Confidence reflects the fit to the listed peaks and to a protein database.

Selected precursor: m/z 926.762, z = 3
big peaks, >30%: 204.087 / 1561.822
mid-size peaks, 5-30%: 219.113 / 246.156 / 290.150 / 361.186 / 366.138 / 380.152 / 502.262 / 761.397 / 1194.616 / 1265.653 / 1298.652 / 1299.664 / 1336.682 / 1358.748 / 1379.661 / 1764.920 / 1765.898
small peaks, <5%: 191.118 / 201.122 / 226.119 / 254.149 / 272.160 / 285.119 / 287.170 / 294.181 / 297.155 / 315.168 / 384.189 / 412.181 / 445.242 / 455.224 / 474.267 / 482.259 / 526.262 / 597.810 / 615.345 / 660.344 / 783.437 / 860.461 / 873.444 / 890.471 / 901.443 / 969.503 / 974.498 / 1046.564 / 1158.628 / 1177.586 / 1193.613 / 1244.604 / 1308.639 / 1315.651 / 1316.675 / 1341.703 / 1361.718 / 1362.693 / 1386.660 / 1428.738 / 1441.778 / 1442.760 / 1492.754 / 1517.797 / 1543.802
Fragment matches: 246.16: y2 +AR | 361.19: y3 +D | 474.27: y4 +I | 660.34: y5 +W | 761.40: y6 +T | 860.46: y7 +V | 974.50: y8 +N | 1158.63: y10 +AL | 201.12: b2 +TV | 272.16: b3 +A | 254.15: b3-H2O | 482.26: b5-NH3 | 204.09: HexNAc oxonium | 366.14: HexHexNAc oxonium | 1358.75: Y0 | 1561.82: Y1 | 1764.92: Y2 | 297.16: int(NVT-H2O) | 315.17: int(NVT)
Likeliest peptide: TVALNVTWIDAR, glycosylated (about 1420 Da of glycan, composition uncertain), probable, 90%

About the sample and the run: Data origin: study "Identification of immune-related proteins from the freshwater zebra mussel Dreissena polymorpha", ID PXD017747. Organism: Dreissena polymorpha. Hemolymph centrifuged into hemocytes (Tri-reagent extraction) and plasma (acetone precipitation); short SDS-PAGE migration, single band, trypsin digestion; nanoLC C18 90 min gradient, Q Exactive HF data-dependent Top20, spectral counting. The proteins had been digested by trypsin. The measurements were made on Q Exactive HF.